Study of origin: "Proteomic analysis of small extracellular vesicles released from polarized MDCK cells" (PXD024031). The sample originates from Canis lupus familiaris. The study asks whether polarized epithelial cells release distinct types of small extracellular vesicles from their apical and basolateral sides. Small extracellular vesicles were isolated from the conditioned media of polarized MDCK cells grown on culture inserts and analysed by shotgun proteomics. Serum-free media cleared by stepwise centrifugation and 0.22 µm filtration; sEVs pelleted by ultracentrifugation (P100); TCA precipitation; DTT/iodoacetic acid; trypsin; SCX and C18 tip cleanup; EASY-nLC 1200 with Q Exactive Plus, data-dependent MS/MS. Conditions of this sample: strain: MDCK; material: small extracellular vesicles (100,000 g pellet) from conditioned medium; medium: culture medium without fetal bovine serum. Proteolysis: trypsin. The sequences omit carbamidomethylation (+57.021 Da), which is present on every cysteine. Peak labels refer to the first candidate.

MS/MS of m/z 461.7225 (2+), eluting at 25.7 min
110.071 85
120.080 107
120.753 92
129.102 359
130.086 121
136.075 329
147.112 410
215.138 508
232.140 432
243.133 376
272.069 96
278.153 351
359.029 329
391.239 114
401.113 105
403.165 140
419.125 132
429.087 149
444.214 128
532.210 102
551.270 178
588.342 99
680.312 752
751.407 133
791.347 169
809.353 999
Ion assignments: [(147.112, "y1"), (278.153, "y2"), (391.239, "y3"), (551.270, "y4"), (680.312, "y5"), (809.353, "y6"), (243.133, "b2"), (532.210, "b4"), (129.102, "y1-H2O"), (130.086, "y1-NH3"), (791.347, "y6-H2O"), (215.138, "a2"), (401.113, "int. EEC-H2O"), (403.165, "int. ECI"), (419.125, "int. EEC")]
Putative peptide: IEECIMK (confidence 0.99)
Modifications: only the fixed ones
Molecular formula: C38H67N9O13S2
Error: +0.5 ppm
Intensity explained: 71%
Cleavages seen: 6 of 6
Measured neutral mass: 921.430 Da
Residues whose order the peaks leave open: none